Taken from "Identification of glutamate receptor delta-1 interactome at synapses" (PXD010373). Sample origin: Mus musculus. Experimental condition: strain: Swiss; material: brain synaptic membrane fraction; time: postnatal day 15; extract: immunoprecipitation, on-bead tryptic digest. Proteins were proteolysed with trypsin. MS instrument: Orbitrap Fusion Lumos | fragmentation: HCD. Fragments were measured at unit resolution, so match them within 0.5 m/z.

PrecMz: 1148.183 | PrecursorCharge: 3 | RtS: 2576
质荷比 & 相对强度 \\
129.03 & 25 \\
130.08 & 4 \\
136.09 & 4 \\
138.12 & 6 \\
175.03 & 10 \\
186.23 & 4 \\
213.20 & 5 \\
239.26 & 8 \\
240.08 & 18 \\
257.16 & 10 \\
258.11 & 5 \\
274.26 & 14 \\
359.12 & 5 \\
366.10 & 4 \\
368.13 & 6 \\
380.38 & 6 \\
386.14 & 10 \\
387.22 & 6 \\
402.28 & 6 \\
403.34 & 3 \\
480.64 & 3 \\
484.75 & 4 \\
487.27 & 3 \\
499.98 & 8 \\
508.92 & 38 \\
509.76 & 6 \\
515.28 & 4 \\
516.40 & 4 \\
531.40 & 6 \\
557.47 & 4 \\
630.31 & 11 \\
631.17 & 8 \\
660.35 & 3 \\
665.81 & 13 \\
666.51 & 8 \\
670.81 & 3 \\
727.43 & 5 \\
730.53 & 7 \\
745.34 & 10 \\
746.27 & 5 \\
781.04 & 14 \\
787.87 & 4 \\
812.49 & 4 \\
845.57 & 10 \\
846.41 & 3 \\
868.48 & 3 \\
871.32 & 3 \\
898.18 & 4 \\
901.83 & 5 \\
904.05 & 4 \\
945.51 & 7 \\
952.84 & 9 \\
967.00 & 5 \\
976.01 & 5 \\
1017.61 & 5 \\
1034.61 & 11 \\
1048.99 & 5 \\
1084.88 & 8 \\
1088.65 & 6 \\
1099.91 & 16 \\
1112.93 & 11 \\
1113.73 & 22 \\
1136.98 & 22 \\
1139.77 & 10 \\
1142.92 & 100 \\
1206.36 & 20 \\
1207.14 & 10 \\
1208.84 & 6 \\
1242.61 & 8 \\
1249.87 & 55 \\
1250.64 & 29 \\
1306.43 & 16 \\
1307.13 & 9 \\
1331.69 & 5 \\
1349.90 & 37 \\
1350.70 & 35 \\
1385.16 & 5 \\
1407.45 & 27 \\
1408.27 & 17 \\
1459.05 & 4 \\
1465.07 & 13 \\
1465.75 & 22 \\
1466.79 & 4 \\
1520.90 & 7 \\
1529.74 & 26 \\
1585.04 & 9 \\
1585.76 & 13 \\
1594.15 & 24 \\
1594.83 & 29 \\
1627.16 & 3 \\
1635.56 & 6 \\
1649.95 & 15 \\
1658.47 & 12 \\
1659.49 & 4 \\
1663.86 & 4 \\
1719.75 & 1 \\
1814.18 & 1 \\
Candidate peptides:
#1 KQEEDDSLSDAGTYTIETEAQDQEVEEARR, probability 0.99
Mods: none
Molecular formula: C139H220N40O62
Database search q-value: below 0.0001
Organism: Mus musculus
Precursor neutral mass: 3441.527 Da
Labelled peaks:
m/z 129.03: b2^2
m/z 136.09: imm. Y
m/z 175.03: y1
m/z 239.26: b2-H2O
m/z 240.08: b2-NH3
m/z 257.16: b2
m/z 368.13: b3-H2O
m/z 380.38: y6^2
m/z 386.14: b3
m/z 402.28: y3
m/z 487.27: a4
m/z 508.92: y8^2
m/z 515.28: b4
m/z 531.40: y4
m/z 630.31: b5
m/z 660.35: y5
m/z 665.81: y11^2
m/z 727.43: b6-H2O
m/z 730.53: y12^2
m/z 745.34: b6
m/z 746.27: b6 M+1
m/z 781.04: y13^2
m/z 845.57: y14^2
m/z 868.48: b16-H2O^2
m/z 945.51: b8
m/z 952.84: y16^2
m/z 1112.93: y19^2
m/z 1139.77: y20-H2O^2
m/z 1206.36: y21^2
m/z 1242.61: y10-NH3
m/z 1249.87: y22^2
m/z 1306.43: y23^2
m/z 1349.90: y24^2
m/z 1407.45: y25^2
m/z 1465.07: y26^2
m/z 1594.15: y28^2